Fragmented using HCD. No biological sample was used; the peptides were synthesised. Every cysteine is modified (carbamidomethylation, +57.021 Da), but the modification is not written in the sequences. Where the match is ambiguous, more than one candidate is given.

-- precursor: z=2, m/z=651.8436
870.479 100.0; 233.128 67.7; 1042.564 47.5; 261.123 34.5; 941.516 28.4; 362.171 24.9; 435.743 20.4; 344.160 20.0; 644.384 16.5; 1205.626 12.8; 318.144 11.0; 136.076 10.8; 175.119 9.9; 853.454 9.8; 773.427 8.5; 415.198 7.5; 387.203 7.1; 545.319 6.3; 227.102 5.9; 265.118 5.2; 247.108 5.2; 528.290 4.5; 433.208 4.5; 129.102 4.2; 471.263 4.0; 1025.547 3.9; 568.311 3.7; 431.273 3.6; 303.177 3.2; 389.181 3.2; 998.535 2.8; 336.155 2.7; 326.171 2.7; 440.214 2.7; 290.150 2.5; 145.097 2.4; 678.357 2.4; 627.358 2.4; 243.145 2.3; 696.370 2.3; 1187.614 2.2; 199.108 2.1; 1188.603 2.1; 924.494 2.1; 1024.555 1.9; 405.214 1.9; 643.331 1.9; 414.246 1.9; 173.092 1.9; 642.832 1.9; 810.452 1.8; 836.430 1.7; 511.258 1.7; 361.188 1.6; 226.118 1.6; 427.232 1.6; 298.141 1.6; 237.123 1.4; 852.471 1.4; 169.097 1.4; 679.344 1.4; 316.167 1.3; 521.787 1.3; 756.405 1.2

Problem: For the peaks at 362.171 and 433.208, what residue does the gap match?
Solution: For a gap of 71.037, the match is alanine (A), with residue mass 71.037.

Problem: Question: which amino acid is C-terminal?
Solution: Arginine [R].

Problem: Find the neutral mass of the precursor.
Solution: By the relation M = (m/z − 1.00728) × 2, M is 1301.673 Da.

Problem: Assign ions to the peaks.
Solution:
m/z 175.119: y1 +R
m/z 303.177: y2 +Q
m/z 431.273: y3 +K
m/z 545.319: y4 +N
m/z 644.384: y5 +V
m/z 773.427: y6 +E
m/z 870.479: y7 +P
m/z 435.743: y7^2
m/z 941.516: y8 +A
m/z 471.263: y8^2
m/z 1042.564: y9 +T
m/z 521.787: y9^2
m/z 1205.626: y10 +Y
m/z 261.123: b2 +PY
m/z 362.171: b3 +T
m/z 433.208: b4 +A
m/z 414.246: y3-NH3
m/z 528.290: y4-NH3
m/z 627.358: y5-NH3
m/z 756.405: y6-NH3
m/z 852.471: y7-H2O
m/z 853.454: y7-NH3
m/z 427.232: y7-NH3^2
m/z 924.494: y8-NH3
m/z 1024.555: y9-H2O
m/z 1025.547: y9-NH3
m/z 1187.614: y10-H2O
m/z 1188.603: y10-NH3
m/z 344.160: b3-H2O
m/z 415.198: b4-H2O
m/z 233.128: a2
m/z 405.214: a4
m/z 642.832: prec-H2O^2
m/z 643.331: prec-NH3^2
m/z 145.097: internal-TA-CO
m/z 169.097: internal-AP
m/z 173.092: internal-TA
m/z 199.108: internal-PE-CO
m/z 227.102: internal-PE
m/z 237.123: internal-YT-CO
m/z 243.145: internal-NK
m/z 247.108: internal-YT-H2O
m/z 265.118: internal-YT
m/z 298.141: internal-APE
m/z 318.144: internal-YTA-H2O
m/z 326.171: internal-PEV
m/z 336.155: internal-YTA
m/z 440.214: internal-PEVN
m/z 568.311: internal-PEVNK
m/z 696.370: internal-PEVNKQ
m/z 136.076: Imm-Y

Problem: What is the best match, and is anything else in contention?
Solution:
- PYTAPEVNKQR [confident, 99%]

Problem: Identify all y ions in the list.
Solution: y1, y2, y3, y4, y5, y6, y7, y8, y9 and y10.

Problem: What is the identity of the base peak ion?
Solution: For m/z 870.479, the assignment is y7: the last 7 residues (PEVNKQR), charge 1+.

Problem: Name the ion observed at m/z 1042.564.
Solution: The peak at m/z 1042.564 comes from y9, that is, the last 9 residues (TAPEVNKQR), charge 1+.